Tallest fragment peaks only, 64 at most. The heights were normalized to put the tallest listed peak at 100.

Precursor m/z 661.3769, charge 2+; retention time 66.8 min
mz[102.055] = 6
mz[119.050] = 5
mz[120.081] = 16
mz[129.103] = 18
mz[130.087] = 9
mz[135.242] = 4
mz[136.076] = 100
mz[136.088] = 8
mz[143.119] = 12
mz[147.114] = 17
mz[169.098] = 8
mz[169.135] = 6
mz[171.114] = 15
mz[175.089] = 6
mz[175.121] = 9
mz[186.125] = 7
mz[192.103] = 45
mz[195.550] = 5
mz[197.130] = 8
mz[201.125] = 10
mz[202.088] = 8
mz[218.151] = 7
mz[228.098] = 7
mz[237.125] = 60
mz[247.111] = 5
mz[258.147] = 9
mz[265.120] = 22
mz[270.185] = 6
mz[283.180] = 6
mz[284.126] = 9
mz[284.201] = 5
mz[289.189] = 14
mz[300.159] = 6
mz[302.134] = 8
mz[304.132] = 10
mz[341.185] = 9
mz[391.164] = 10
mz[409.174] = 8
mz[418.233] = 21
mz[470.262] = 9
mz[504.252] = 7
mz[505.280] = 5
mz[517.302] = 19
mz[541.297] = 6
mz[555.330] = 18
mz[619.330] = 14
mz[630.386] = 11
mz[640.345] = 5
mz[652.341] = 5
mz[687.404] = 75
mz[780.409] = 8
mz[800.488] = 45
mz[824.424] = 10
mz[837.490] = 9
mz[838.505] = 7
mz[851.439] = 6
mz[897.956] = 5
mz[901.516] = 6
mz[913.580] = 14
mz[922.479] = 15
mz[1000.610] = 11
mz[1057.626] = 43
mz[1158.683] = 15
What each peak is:
y1+	147.114
y2+	218.151
y3+	289.189
y4+	418.233
y5+	517.302
y6+	630.386
y7+	687.404
y8+	800.488
y9+	913.580
y10+	1000.610
y11+	1057.626
y12+	1158.683
b2+	265.120
b4+	409.174
y1-H2O+	129.103
y1-NH3+	130.087
y2-NH3+	201.125
b2-H2O+	247.111
b3-H2O+	304.132
b4-H2O+	391.164
b5-H2O+	504.252
a2+	237.125
IG-CO internal	143.119
IG internal	171.114
GSL internal	258.147
GLV internal	270.185
LIG internal	284.201
VEA internal	300.159
imm E	102.055
imm Y	136.076
Proposed sequence: YTGSLIGLVEAAK (almost certain)
Mods: none
Molecular formula: C60H100N14O19
Theoretical neutral mass: 1320.7289 Da
Mass error: +7.8 ppm
Share of listed intensity explained: 67%
Backbone bonds with an ion: 12 of 12
Species: Saccharomyces cerevisiae
Observed mass: 1320.739 Da
Order not fixed by the main ion series: none

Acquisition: Derived from Saccharomyces cerevisiae. Sample details: material: mitochondria; genotype: fmp40 deletion; method: Orbitrap Exploris 480, DDA positive mode. Protein cleavage by trypsin. Fragmentation | HCD.